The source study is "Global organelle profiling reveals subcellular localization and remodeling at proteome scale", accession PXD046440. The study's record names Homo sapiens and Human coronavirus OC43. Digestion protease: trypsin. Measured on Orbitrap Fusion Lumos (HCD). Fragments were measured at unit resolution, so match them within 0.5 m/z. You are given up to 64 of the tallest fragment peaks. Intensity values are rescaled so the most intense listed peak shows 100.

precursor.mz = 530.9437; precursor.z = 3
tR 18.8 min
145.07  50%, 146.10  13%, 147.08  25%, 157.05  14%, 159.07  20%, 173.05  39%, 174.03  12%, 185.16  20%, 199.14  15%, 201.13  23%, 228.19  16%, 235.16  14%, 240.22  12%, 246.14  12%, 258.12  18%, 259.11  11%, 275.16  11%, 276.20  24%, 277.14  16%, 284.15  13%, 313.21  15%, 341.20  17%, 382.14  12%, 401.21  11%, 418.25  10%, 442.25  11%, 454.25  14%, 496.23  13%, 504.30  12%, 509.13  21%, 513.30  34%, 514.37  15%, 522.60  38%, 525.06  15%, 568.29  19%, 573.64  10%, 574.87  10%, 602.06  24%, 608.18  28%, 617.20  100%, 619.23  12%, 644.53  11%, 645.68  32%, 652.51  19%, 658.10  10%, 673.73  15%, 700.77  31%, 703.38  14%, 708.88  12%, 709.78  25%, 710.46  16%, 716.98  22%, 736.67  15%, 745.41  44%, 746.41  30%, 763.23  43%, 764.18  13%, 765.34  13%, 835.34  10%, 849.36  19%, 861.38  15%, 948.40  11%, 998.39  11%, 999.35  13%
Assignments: y1 147.08; y2 284.15; y4 454.25; y9 998.39; y10^2 568.29; y11^2 617.20; y12^2 673.73; y13^2 716.98; y14^2 745.41; b2 159.07; b3 246.14; parent-H2O^3 525.06
Leading candidate: TGSLPHSSEQLLGHK - very strong
Calculated mass: 1589.8162 Da
Precursor error: -4.3 ppm
Matched intensity: 25%
Backbone bonds with an ion: 9 of 14
Taxon: Homo sapiens
Observed mass: 1589.809 Da
Residues whose order the peaks leave open: S7-L11, L12-G13